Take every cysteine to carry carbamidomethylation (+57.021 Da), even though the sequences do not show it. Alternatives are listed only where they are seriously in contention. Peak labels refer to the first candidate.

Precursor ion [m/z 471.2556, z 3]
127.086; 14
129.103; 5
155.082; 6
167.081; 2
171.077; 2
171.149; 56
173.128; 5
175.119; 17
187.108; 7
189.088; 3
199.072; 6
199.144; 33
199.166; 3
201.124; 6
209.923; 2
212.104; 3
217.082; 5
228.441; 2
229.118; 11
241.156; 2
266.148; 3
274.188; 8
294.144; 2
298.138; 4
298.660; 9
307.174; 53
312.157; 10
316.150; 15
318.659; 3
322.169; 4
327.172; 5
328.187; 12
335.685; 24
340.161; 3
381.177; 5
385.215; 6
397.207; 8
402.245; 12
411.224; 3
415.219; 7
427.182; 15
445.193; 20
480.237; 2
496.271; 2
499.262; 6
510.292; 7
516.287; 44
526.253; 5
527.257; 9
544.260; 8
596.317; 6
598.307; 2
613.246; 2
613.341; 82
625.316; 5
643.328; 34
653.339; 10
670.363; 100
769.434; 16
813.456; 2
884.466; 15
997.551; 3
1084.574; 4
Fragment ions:
m/z 670.363: y6+
m/z 613.341: y5+
m/z 171.149: a2+
m/z 307.174: y5++
m/z 516.287: y4+
m/z 643.328: b6+
m/z 199.144: b2+
m/z 335.685: y6++
m/z 445.193: int ESLD
m/z 175.119: y1+
m/z 769.434: y7+
m/z 316.150: int VES
m/z 884.466: y8+
m/z 127.086: int GP-CO
m/z 402.245: y3+
m/z 328.187: b3+
m/z 229.118: int VE
m/z 653.339: y6-NH3+
m/z 298.660: y5-NH3++
m/z 274.188: y2+
m/z 397.207: b4-H2O+
m/z 415.219: b4+
m/z 510.292: b5-H2O+
m/z 499.262: y4-NH3+
m/z 201.124: int SL
m/z 199.072: int ES-H2O
m/z 155.082: int GP
m/z 596.317: y5-NH3+
m/z 385.215: y7++
m/z 217.082: int ES
m/z 173.128: int SL-CO
m/z 625.316: b6-H2O+
m/z 327.172: y6-NH3++
m/z 298.138: int VES-H2O
m/z 1084.574: y10+
m/z 340.161: int PNQ
m/z 212.104: int PN
m/z 997.551: y9+
m/z 189.088: int ES-CO
m/z 598.307: y11-H2O++
Leading candidate: VVESLDVGPNQVR (almost certain)
PTMs: none | Calculated monoisotopic mass: 1410.7467 Da | Precursor mass error: -1.2 ppm | Intensity explained: 87% | Cleavages seen: 11 of 12 | Neutral mass: 1410.745 Da

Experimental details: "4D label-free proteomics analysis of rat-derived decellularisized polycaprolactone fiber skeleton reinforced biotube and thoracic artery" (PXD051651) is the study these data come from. Taxonomy: Rattus norvegicus. The protease here was trypsin. Instrument: Orbitrap Fusion (fragmentation by HCD).